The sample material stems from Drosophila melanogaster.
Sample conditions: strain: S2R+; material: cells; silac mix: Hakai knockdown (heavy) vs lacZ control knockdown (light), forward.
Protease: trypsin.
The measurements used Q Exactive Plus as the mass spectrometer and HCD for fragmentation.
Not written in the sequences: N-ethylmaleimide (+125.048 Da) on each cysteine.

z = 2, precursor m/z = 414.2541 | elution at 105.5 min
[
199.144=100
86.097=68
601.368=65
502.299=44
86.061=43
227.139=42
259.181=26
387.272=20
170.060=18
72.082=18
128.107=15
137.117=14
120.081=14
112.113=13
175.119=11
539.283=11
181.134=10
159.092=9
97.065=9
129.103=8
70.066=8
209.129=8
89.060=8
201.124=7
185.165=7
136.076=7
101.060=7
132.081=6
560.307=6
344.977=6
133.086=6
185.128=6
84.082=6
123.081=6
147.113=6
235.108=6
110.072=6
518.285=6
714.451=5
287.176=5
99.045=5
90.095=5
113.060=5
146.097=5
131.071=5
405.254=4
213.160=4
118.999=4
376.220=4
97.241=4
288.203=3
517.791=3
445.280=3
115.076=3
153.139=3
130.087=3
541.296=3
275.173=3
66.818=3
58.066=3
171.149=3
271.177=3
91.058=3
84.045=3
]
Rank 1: (ac)-ALVDVLR
P(correct): 0.85
Modifications: acetylation on the N-terminus | Formula: C37H66N10O11 | Monoisotopic mass: 826.4913 Da | Precursor error: +2.9 ppm | Explained intensity: 57% | Bonds covered: 6 of 6 | Neutral mass: 826.494 Da | Order taken from the database: none
Ions assigned:
- a2, 199.144
- immonium L/I, 86.097
- y5, 601.368
- y4, 502.299
- a1, 86.061
- b2, 227.139
- y3, 387.272
- immonium V, 72.082
- y1, 175.119
- b2-H2O, 209.129
- int(LV-CO), 185.165
- y6, 714.451
- int(LV), 213.160
- y2, 288.203
- y2-NH3, 271.177